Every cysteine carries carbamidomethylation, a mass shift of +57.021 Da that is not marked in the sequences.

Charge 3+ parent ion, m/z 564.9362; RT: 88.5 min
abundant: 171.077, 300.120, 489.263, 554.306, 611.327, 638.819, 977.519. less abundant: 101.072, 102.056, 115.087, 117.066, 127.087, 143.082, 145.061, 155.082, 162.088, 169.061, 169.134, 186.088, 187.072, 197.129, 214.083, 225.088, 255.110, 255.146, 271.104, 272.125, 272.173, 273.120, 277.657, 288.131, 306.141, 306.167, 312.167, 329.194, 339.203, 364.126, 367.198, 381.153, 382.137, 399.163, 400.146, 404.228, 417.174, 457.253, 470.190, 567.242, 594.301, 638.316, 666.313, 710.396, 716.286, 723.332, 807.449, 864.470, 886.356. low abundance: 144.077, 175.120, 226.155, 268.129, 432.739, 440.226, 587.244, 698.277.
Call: GSSGQP(+15.99)GEP(+15.99)GPVGPQGPR, probability 0.75 or another sequence or form, probability 0.25
Neutral mass: 1691.787 Da
Peak labels: Q immonium at 101.072 | E immonium at 102.056 | a_2 at 117.066 | int GP-CO at 127.087 | int P(+15.99)G-CO at 143.082 | b_2 at 145.061 | int GP at 155.082 | int GE-H2O at 169.061 | int PV-CO at 169.134 | int P(+15.99)G at 171.077 | y_1 at 175.120 | int GQ at 186.088 | int GE at 187.072 | int PV at 197.129 | b_3-H2O at 214.083 | int SGQ-H2O at 255.110 | y_2-NH3 at 255.146 | int P(+15.99)GP at 268.129 | b_4-H2O at 271.104 | y_2 at 272.173 | int SGQ at 273.120 | y_5 2+ at 277.657 | int P(+15.99)GE at 300.120 | y_6 2+ at 306.167 | y_3-NH3 at 312.167 | y_3 at 329.194 | int P(+15.99)GPV at 367.198 | b_5-H2O at 399.163 | b_5-NH3 at 400.146 | y_8 2+ at 404.228 | b_5 at 417.174 | y_9 2+ at 432.739 | y_4-NH3 at 440.226 | y_4 at 457.253 | int P(+15.99)GEP(+15.99)G at 470.190 | y_10 2+ at 489.263 | y_5 at 554.306 | int P(+15.99)GEP(+15.99)GP at 567.242 | b_7 at 587.244 | y_6-NH3 at 594.301 | y_6 at 611.327 | y_13 2+ at 638.819 | b_8-H2O at 698.277 | y_7 at 710.396 | b_8 at 716.286 | y_8 at 807.449 | y_9 at 864.470 | b_10 at 886.356 | y_10 at 977.519

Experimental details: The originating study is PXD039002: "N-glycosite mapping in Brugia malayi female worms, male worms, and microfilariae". The sample under study is from Brugia malayi. Experimental condition: material: whole worms; time: adult male; treatment: PNGase F deglycosylation in 18O water; extract: total tryptic peptides (no enrichment). Digestion was done with trypsin. Spectrometer: Q Exactive.